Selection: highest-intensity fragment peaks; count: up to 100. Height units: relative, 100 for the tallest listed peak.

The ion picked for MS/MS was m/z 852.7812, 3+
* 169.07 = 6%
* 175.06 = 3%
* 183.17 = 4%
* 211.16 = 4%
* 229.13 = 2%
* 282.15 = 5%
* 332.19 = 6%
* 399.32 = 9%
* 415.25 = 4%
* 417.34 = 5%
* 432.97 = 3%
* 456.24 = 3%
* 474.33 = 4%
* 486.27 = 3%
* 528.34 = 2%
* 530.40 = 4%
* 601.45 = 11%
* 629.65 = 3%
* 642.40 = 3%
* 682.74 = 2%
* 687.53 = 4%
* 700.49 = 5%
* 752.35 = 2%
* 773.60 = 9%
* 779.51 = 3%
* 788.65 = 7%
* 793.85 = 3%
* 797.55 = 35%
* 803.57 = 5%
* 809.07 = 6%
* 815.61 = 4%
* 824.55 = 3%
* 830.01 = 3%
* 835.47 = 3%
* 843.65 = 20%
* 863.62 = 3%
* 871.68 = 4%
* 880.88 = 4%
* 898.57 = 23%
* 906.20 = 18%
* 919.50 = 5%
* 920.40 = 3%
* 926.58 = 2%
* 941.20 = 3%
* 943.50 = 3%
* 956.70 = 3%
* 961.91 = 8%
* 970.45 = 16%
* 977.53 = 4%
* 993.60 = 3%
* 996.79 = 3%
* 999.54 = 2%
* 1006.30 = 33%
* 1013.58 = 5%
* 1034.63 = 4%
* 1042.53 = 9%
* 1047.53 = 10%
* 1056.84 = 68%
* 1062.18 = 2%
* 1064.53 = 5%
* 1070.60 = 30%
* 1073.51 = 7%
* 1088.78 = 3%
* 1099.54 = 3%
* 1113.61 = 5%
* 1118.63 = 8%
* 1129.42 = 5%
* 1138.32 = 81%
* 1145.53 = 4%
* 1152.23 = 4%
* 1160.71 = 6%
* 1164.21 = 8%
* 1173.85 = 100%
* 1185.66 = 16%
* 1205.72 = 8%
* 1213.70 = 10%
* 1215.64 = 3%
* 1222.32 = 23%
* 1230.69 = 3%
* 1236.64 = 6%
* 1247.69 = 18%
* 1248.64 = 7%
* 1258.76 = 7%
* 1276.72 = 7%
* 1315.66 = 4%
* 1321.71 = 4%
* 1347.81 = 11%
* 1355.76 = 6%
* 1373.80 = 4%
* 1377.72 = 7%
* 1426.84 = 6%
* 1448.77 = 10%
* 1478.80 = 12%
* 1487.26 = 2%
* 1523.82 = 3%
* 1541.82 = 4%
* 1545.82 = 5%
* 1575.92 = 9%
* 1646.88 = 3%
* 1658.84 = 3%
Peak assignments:
y1 +R	175.06
y3 +IE	417.34
y4 +L	530.40
y5 +A	601.45
y6 +V	700.49
y7 +P	797.55
y8 +T	898.57
y9 +D	1013.58
y10 +G	1070.60
y11 +D	1185.66
y13 +GL	1355.76
y14 +A	1426.84
y15 +D	1541.82
y17(2+) +LR	906.20
y18(2+) +E	970.45
y19(2+) +A	1006.30
y20(2+) +T	1056.84
y21(2+) +Y	1138.32
y22(2+) +A	1173.85
y23(2+) +P	1222.32
b2 +LP	211.16
b3 +A	282.15
b12	1258.76
b16	1658.84
b16(2+)	830.01
y7-18	779.51
y15-18	1523.82
y20-18(2+)	1047.53
b5-18	528.34
b10-17	1113.61
a2	183.17
y3-18 or y7(2+)	399.32
Putative peptide: LPAYTAELRDAGLDGDTPVALIER
Confidence: very high, 99%
Modified residues: none | Calculated mass: 2555.3231 Da | Error: -0.5 ppm | Share of listed intensity explained: 60% | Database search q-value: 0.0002 | Residues the ladder does not order: L8-R9, I22-E23

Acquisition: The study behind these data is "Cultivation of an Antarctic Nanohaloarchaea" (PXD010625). Conditions of this sample: run type: fraction series; organism: Candidatus Nanohaloarchaeum antarcticus with Halorubrum lacusprofundi (enrichment co-culture); material: cells (whole cell protein extract); extract: SDS-PAGE gel slice, in-gel trypsin digest; fraction: gel slice below 52 kDa. The protease used was trypsin. Measured on Orbitrap Fusion Lumos. Fragment masses are of low resolution, good to about 0.5 m/z.